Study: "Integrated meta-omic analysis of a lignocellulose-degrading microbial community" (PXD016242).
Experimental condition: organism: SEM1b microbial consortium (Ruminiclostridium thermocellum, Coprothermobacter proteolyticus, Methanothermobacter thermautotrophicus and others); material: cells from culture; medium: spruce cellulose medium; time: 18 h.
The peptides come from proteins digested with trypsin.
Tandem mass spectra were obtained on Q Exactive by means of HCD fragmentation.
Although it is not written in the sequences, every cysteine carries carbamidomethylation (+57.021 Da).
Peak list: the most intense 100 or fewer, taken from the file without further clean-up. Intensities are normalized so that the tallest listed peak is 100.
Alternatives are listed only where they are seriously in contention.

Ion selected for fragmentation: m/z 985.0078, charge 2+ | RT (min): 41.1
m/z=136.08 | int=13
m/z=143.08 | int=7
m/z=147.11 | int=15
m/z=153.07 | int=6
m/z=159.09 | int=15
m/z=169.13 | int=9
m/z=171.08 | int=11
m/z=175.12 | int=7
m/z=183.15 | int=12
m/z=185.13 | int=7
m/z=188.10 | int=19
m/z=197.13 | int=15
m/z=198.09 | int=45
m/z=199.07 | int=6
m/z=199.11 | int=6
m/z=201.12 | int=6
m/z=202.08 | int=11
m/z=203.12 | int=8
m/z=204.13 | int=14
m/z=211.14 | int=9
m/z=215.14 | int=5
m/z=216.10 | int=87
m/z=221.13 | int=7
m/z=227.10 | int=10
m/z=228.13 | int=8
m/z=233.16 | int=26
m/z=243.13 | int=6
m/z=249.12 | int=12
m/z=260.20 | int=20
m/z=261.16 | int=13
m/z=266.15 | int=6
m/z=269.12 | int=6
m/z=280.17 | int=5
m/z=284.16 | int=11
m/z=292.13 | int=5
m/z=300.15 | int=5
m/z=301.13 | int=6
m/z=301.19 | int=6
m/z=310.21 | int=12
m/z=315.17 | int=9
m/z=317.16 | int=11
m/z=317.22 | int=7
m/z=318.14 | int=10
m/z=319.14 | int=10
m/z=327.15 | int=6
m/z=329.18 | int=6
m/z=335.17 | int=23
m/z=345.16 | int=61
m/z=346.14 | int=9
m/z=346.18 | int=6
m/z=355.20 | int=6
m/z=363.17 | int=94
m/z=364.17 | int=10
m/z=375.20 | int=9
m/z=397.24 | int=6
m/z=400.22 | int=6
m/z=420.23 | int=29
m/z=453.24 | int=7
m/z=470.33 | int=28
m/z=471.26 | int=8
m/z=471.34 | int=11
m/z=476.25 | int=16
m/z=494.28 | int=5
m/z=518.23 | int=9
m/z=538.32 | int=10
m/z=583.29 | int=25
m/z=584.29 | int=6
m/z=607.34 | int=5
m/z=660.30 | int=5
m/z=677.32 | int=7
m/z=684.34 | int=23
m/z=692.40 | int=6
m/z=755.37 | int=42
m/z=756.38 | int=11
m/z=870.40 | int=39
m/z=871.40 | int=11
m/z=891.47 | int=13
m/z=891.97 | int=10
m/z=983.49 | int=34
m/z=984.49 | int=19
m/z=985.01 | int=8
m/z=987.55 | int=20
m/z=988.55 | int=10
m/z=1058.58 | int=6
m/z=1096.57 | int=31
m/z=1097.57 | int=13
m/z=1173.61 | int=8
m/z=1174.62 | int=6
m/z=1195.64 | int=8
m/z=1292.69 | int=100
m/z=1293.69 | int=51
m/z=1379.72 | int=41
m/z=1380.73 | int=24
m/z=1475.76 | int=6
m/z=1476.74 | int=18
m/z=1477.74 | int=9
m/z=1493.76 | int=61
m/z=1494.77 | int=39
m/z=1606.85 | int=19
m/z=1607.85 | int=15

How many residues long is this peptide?
Number of residues: 17.

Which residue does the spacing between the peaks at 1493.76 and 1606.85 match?
With a residue mass of 113.08, leucine or isoleucine (L/I) matches the gap of 113.09.

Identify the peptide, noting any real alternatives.
NTFINSPVLLDATYCLK
ID confidence: 99%

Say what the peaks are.
y11 = 1292.69; b3 = 363.17; b2 = 216.10; b3-H2O = 345.16; y13 = 1493.76; y11 M+1 = 1293.69; b2-H2O = 198.09; y6 = 755.37; y12 = 1379.72; y13 M+1 = 1494.77; y7 = 870.40; y9 = 1096.57; y3 = 420.23; internal FI-CO = 233.16; y4 = 583.29; y12 M+1 = 1380.73; a3 = 335.17; y5 = 684.34; y2 = 260.20; a2 = 188.10; y14 = 1606.85; y13-NH3 = 1476.74; b4 = 476.25; y1 = 147.11; internal PV = 197.13; y14 M+1 = 1607.85; imm Y = 136.08; y9 M+1 = 1097.57; internal FI = 261.16; internal PVL = 310.21; internal TF = 249.12; y7 M+1 = 871.40; internal NS = 202.08; internal SPV = 284.16; y6 M+1 = 756.38; b3 M+1 = 364.17; internal PVLLD = 538.32; internal PV-CO = 169.13; b3-NH3 = 346.14; internal FIN = 375.20; internal INS = 315.17; y13-NH3 M+1 = 1477.74; prec(2+) = 985.01; internal IN = 228.13; y10 = 1195.64; internal TF-CO = 221.13; b6 = 677.32; internal SPVL = 397.24; y13-H2O = 1475.76; internal SPV-H2O = 266.15; y4 M+1 = 584.29; b2-NH3 = 199.07; internal LDA = 300.15; b6-NH3 = 660.30